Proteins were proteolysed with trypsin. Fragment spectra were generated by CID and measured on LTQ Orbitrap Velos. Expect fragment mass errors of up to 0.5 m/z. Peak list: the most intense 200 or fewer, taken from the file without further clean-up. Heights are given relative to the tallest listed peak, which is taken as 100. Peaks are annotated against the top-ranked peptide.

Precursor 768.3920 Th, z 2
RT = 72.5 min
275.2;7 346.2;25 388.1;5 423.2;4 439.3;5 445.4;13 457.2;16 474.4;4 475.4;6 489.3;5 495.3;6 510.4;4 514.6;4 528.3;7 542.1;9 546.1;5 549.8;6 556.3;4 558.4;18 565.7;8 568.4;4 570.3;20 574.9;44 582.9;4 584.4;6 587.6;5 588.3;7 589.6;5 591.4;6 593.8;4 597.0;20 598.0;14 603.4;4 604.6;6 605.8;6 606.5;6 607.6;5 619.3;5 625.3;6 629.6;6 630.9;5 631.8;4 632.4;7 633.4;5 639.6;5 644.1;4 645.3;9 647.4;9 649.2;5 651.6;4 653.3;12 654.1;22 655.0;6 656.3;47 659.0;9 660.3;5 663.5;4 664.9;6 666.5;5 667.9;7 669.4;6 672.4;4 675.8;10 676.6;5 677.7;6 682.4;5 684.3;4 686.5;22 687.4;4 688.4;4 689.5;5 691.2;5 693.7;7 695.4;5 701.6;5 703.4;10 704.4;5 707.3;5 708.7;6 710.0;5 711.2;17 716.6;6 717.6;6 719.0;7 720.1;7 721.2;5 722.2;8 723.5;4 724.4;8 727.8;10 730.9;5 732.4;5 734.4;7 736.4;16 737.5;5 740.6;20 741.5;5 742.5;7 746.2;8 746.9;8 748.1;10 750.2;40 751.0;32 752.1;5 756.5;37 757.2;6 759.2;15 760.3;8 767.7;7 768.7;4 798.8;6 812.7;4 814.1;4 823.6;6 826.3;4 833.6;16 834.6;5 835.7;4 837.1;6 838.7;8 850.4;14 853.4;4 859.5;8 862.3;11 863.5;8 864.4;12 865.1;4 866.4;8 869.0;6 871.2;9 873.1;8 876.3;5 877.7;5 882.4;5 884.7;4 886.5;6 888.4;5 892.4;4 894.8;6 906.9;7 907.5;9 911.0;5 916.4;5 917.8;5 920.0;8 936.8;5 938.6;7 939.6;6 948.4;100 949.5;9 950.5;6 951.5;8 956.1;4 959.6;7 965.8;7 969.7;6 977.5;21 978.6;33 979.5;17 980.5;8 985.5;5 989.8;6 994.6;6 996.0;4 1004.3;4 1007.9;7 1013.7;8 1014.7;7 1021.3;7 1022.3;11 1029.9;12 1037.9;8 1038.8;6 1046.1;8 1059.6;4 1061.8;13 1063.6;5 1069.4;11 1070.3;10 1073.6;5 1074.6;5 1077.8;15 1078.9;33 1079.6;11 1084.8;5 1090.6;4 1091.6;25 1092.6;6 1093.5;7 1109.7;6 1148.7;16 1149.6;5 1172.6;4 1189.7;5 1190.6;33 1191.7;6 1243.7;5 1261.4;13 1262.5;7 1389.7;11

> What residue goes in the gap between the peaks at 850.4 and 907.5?
Between the peaks lies a gap of 57.1, matching glycine (G), for which the residue mass is 57.0.

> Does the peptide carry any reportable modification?
Yes, report cyclisation to pyroglutamate on the N-terminus and oxidation on M7.

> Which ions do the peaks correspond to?
y3 +GAK = 275.2 | y4 +A = 346.2 | y5 +V = 445.4 | y6 +L = 558.4 | y8 +GA = 686.5 | y9 +M[Oxidation] = 833.6 | y10 +D = 948.4 | y11 +L = 1061.8 | y12 +S = 1148.7 | y12++ = 574.9 | y13++ +Y = 656.3 | b3 +[Gln->pyro-Glu]-QLY = 388.1 | b5 +SL = 588.3 | b6 +D = 703.4 | b7 +M[Oxidation] = 850.4 | b8 +G = 907.5 | b9 +A = 978.6 | b10 +L = 1091.6 | b11 +V = 1190.6 | b14 +AGA = 1389.7 | b4-H2O = 457.2 | b5-H2O = 570.3 | b11-H2O = 1172.6 | b12-H2O = 1243.7 | y8 13C = 687.4 | b6 13C = 704.4 | y9 13C = 834.6 | y10 13C = 949.5 | b9 13C = 979.5 | b10 13C = 1092.6 | y12 13C = 1149.6 | b11 13C = 1191.7

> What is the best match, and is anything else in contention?
#1 [Gln->pyro-Glu]-QLYSLDM[Oxidation]GALVAGAK	firm